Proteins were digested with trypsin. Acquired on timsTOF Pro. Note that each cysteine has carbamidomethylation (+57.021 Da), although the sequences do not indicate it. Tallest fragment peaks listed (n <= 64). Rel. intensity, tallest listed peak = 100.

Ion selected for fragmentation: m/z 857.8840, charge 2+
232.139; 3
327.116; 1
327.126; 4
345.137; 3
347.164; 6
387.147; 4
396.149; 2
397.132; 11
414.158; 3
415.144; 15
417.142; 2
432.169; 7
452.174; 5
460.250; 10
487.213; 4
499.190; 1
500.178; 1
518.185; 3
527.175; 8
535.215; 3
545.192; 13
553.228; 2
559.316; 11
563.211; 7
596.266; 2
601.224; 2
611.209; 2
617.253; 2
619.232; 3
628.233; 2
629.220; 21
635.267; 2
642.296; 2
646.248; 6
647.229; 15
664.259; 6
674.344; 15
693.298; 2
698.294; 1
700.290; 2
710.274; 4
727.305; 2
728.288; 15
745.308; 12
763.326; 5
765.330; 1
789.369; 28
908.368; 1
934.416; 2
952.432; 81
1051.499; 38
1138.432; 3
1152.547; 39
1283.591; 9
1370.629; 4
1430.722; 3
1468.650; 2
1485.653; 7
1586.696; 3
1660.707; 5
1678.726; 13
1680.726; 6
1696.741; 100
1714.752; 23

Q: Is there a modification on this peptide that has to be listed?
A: The answer is no.

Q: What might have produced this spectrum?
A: QTDSMTVYDDVLDGR
Confidence: very strong

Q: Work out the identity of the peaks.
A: 232.14 (y2); 327.13 (b3-H2O); 345.14 (b3); 347.16 (y3); 414.16 (b4-H2O); 415.14 (b4-NH3); 432.17 (b4); 460.25 (y4); 535.22 (a5); 545.19 (b5-H2O); 559.32 (y5); 563.21 (b5); 642.30 (y11++); 646.25 (b6-H2O); 647.23 (b6-NH3); 664.26 (b6); 674.34 (y6); 745.31 (b7-H2O); 763.33 (b7); 789.37 (y7); 908.37 (b8-H2O); 934.42 (y8-H2O); 952.43 (y8); 1051.50 (y9); 1138.43 (b10-H2O); 1152.55 (y10); 1283.59 (y11); 1370.63 (y12); 1485.65 (y13); 1586.70 (y14); 1714.75 (parent)

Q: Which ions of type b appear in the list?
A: b3, b4, b5, b6 and b7.

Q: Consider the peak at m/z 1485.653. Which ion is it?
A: m/z 1485.653 is identified as y13, representing the last 13 residues (DSMTVYDDVLDGR), charge 1+.

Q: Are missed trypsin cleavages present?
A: No, none.

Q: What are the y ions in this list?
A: y2, y3, y4, y5, y6, y7, y8, y9, y10, y11, y12, y13 and y14.